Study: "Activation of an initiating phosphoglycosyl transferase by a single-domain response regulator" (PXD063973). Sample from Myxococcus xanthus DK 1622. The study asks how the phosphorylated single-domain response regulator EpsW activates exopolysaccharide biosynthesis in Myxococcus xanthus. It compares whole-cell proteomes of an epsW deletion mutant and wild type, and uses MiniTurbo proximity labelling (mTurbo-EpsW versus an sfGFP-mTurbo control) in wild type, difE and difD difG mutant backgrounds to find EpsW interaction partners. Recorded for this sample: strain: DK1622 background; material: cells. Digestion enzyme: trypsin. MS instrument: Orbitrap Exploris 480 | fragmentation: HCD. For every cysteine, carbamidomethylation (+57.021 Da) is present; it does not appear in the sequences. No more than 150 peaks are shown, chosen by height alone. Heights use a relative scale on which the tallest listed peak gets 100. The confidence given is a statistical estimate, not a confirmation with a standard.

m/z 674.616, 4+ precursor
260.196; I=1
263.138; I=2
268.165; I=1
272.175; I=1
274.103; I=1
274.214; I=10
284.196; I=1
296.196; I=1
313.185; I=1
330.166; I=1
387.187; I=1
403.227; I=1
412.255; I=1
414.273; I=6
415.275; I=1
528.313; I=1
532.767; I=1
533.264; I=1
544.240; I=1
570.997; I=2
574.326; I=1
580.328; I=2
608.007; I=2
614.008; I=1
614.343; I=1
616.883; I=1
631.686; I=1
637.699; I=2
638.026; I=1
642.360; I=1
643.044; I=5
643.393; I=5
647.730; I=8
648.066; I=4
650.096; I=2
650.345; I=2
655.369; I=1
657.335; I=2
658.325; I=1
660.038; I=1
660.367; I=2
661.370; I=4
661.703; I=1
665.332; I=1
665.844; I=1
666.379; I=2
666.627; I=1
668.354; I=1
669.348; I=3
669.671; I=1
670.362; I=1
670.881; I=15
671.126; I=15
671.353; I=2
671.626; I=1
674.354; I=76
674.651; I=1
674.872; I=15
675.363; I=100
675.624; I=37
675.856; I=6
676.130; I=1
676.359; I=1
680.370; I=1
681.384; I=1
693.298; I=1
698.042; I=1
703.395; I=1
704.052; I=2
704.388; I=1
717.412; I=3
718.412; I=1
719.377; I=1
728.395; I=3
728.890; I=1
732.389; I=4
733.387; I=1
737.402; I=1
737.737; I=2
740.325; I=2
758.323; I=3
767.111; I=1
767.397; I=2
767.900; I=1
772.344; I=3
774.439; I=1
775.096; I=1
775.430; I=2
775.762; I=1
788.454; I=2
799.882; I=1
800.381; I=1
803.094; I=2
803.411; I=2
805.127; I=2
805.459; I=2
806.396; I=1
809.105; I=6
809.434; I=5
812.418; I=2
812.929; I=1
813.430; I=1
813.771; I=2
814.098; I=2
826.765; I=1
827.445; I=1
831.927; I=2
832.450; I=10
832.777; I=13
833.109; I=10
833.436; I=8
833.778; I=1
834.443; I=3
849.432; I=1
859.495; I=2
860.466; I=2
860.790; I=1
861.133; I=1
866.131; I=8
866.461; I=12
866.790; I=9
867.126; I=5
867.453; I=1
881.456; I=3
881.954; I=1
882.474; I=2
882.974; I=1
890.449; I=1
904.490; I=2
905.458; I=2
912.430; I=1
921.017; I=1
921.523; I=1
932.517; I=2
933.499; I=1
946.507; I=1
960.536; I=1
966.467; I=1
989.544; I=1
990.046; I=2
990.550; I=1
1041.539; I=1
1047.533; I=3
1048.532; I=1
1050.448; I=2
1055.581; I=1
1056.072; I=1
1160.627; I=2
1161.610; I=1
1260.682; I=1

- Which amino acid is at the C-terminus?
  Lysine, K.

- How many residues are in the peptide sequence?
  It has 26 residues.

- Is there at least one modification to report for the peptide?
  No, nothing to report.

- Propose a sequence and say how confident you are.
  VTGDLTMHGVTKPVVLDVTGPSKESK
Match probability: 0.99
Alternative assignments: nothing close

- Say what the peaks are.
  y7 at 732.389, y9 at 932.517, y10 at 1047.533, y11 at 1160.627, y14++ at 728.395, y18++ at 921.017, y19++ at 989.544, y19+++ at 660.038, y21+++ at 737.402, y22+++ at 775.096, y24+++ at 832.450, y25+++ at 866.131, b9 at 912.430, b13++ at 669.348, b17++ at 882.474, b19+++ at 655.369, y13-H2O++ at 670.881, y13-NH3++ at 671.353, p-NH3++++ at 670.362, internal-TGD at 274.103, internal-PVV at 296.196, internal-PSK at 313.185, internal-DLT at 330.166, internal-TGDL at 387.187, y19+++ isotope at 660.367, y14++ isotope at 728.890, y7 isotope at 733.387, y21+++ isotope at 737.737, y22+++ isotope at 775.430, y22+++ 2nd isotope at 775.762, y24+++ isotope at 832.777, y24+++ 2nd isotope at 833.109, y24+++ 3rd isotope at 833.436, y25+++ isotope at 866.461, y25+++ 2nd isotope at 866.790, y25+++ 3rd isotope at 867.126, b17++ isotope at 882.974, y18++ isotope at 921.523, y19++ isotope at 990.046, y19++ 2nd isotope at 990.550, y10 isotope at 1048.532

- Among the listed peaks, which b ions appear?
  b9, b13, b17 and b19.

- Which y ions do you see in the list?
  y7, y9, y10, y11, y14, y18, y19, y21, y22, y24 and y25.

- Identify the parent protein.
  YceI-like family protein (MXAN_5877, Q1D009), residues 119 to 144.